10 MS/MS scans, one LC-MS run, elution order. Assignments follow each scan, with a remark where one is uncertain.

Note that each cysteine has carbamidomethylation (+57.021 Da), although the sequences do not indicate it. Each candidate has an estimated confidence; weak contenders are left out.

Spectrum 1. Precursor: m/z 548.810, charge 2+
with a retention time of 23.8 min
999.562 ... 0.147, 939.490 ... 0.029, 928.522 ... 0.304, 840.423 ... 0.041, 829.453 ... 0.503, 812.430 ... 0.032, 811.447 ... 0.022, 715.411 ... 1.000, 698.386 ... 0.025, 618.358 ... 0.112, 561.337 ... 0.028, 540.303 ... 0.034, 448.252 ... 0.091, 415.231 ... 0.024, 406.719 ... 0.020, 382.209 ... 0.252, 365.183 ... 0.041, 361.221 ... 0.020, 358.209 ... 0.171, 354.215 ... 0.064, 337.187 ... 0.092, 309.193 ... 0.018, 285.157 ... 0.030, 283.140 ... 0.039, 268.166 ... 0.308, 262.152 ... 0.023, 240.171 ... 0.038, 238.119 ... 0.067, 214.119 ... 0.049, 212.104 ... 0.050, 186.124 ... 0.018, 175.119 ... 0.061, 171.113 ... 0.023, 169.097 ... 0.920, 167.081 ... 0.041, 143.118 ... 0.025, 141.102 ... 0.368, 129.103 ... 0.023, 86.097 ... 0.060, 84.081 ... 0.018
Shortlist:
- PAVNPGISVSR (prob. 90%)
Fragment annotation:
86.097: Imm-L/I
141.102: a2
143.118: int AV-CO
169.097: b2
171.113: int AV
175.119: y1
186.124: int VN-CO
212.104: int NP
214.119: int VN
240.171: a3
262.152: y2
268.166: b3
285.157: int AVN
354.215: a4
358.209: y7++
361.221: y3
365.183: b4-NH3
382.209: b4
406.719: y8-NH3++
415.231: y8++
448.252: y4
561.337: y5
618.358: y6
698.386: y7-NH3
715.411: y7
811.447: y8-H2O
812.430: y8-NH3
829.453: y8
928.522: y9
999.562: y10

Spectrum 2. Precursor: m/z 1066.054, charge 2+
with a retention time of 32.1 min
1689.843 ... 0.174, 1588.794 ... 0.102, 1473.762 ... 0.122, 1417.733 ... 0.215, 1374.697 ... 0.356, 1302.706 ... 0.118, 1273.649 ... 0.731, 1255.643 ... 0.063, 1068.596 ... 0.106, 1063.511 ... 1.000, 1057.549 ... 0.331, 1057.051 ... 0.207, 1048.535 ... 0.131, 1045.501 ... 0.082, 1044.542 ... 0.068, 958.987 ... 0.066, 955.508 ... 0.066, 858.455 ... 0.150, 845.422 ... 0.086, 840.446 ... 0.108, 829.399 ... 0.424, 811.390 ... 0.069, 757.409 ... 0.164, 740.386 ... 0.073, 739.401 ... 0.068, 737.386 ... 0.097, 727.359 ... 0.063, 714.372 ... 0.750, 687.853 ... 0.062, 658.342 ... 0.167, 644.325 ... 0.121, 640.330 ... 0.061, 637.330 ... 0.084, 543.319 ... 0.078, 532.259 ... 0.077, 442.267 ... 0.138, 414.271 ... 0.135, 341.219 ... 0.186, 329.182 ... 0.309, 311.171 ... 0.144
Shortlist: not identified

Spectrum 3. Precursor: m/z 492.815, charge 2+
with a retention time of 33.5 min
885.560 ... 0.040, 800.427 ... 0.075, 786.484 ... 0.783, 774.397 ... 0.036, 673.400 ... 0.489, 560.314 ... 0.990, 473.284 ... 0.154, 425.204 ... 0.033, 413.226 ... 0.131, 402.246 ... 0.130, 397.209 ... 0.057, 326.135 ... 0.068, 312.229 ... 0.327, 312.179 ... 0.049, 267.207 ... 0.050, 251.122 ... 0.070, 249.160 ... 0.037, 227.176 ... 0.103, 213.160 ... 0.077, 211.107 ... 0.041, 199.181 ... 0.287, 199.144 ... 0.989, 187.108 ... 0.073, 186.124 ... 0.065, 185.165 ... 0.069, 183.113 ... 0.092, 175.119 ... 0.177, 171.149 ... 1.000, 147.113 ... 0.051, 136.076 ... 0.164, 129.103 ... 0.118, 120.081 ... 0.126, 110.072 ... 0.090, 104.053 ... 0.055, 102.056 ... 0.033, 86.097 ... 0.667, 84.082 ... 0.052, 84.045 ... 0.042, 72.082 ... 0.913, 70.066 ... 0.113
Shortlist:
- AKIVLLGDR (prob. 60%)
- none of these (prob. 40%)
Fragment annotation:
72.082: Imm-V
84.082: Imm-K-NH3
86.097: Imm-L/I
175.119: y1
183.113: b2-NH3

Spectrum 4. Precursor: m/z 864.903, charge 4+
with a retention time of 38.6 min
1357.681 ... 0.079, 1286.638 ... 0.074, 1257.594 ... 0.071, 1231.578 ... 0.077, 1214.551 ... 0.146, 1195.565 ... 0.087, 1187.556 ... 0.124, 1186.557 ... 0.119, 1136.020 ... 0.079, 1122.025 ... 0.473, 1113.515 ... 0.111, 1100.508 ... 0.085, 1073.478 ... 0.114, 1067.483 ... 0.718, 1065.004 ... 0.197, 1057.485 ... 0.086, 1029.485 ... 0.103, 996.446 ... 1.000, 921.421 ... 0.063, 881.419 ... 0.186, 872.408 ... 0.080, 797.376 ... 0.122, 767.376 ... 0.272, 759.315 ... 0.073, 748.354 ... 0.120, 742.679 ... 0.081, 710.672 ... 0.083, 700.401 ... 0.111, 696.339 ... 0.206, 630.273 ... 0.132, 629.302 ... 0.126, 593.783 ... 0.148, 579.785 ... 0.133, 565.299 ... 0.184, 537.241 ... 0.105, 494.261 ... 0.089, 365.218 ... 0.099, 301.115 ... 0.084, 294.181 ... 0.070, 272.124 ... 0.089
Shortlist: unknown

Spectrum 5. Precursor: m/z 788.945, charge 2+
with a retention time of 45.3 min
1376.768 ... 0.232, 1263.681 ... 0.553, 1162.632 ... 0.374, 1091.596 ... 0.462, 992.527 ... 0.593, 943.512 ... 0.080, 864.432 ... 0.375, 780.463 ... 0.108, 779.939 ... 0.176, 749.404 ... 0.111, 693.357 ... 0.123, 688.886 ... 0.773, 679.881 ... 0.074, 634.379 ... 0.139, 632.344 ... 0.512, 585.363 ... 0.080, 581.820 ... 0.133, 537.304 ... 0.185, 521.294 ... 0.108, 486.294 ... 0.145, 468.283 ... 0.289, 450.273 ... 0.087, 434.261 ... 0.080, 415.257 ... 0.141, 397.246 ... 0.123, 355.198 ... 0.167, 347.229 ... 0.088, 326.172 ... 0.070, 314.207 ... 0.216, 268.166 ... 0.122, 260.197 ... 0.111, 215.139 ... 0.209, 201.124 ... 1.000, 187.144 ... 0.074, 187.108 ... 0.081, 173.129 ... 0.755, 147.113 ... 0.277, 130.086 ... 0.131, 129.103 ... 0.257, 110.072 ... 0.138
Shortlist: not identified

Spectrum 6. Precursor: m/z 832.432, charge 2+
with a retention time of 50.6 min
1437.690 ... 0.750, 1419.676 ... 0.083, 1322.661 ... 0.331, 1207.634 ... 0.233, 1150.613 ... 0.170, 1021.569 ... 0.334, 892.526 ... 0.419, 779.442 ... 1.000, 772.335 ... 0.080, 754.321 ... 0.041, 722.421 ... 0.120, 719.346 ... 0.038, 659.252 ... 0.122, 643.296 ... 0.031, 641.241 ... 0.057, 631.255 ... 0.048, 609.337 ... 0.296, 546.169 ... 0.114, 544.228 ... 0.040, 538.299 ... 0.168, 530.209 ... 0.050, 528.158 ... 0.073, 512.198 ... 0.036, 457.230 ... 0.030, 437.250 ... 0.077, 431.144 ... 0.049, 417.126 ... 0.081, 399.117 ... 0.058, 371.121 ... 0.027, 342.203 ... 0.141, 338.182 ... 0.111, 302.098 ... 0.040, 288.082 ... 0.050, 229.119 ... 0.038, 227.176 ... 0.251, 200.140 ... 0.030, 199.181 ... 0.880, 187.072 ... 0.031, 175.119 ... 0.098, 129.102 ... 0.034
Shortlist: unknown

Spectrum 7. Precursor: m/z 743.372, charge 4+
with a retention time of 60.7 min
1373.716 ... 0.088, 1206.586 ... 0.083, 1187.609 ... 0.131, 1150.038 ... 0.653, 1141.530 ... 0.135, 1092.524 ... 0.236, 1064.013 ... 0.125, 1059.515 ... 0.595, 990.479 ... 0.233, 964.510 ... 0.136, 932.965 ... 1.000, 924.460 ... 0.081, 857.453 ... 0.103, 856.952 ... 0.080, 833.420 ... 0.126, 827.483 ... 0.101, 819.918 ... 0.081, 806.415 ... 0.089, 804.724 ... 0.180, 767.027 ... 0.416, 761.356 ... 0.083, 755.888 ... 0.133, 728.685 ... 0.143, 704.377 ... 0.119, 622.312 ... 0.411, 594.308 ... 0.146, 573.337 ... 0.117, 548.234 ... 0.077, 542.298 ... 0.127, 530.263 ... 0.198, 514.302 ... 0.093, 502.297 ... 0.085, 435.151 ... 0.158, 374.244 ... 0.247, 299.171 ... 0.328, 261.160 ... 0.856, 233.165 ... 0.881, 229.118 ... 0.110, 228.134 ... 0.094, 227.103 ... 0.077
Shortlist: not identified

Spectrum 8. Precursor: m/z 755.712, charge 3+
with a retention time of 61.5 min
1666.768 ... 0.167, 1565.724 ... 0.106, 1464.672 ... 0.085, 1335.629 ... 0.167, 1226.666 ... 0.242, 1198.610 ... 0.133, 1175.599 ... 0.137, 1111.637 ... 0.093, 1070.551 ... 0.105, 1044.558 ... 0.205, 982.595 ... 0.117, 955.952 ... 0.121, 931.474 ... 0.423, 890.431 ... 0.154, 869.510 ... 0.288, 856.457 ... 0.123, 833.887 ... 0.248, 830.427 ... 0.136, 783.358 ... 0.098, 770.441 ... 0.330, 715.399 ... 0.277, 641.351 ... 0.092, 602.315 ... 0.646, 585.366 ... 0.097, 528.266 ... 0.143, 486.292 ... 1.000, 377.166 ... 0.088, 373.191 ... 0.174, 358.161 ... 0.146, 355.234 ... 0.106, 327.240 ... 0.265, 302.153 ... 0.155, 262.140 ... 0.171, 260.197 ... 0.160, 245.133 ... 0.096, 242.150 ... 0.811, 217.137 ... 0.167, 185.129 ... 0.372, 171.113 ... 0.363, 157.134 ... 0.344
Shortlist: unassigned
Some peaks fit a peptide that may have been co-isolated: VAIDELVNAVPEIK, charge 2, m/z 755.43; its peaks: b2 171.113, y2 260.197, y4 486.292, b5 528.266, y5 585.366, b6 641.351, y7 770.441, y8 869.510, y9 982.595, y10 1111.637, y11 1226.666

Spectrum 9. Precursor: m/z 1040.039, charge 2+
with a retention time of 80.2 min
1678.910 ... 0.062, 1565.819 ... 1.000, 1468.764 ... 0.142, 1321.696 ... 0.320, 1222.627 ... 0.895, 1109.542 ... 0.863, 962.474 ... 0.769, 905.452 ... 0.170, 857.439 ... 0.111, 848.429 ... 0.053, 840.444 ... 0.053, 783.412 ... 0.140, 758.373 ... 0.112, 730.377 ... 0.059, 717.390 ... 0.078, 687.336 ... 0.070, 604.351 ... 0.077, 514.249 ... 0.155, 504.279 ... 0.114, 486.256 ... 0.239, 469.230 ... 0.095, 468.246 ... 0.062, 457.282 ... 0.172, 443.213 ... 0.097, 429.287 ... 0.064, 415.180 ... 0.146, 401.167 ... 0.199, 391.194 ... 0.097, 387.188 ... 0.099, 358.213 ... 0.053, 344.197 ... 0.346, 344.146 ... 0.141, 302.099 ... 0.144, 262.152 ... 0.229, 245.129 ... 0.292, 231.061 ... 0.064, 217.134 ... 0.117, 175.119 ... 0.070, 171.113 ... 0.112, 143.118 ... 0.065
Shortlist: no peptide assigned
Some peaks fit a peptide that may have been co-isolated: VANDLPFVLFGGMNVLESR, charge 2, m/z 1039.54; its peaks: b2 171.113, y1 175.119, y2 262.152, y3 391.194, y4 504.279, y6 717.390, y7 848.429, y8 905.452, y9 962.474, y10 1109.542, y11 1222.627, y12 1321.696, y13 1468.764, y14 1565.819, y15 1678.910

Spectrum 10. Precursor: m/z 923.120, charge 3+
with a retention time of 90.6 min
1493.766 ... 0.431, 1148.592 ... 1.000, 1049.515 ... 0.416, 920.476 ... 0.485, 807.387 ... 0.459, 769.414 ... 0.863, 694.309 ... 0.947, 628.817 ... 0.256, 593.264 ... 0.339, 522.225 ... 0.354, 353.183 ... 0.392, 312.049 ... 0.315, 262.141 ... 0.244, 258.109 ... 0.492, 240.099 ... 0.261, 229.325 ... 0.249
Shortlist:
- EQILDAVATM(ox)SVMDVVELITAMEDK (prob. 65%)
- EQILDAVATMSVM(ox)DVVELITAMEDK (prob. 20%)
The fragments leave the site open.
Fragment annotation for the leading candidate:
240.099: b2-H2O
258.109: b2
262.141: y2
353.183: b3-H2O
522.225: y4
593.264: y5
694.309: y6
769.414: b7
807.387: y7
920.476: y8
1049.515: y9
1148.592: y10

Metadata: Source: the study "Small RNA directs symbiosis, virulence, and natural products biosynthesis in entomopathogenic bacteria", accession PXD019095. The sample is from Photorhabdus laumondii. Protein digestion was performed with trypsin. Mass spectrometer: Q Exactive.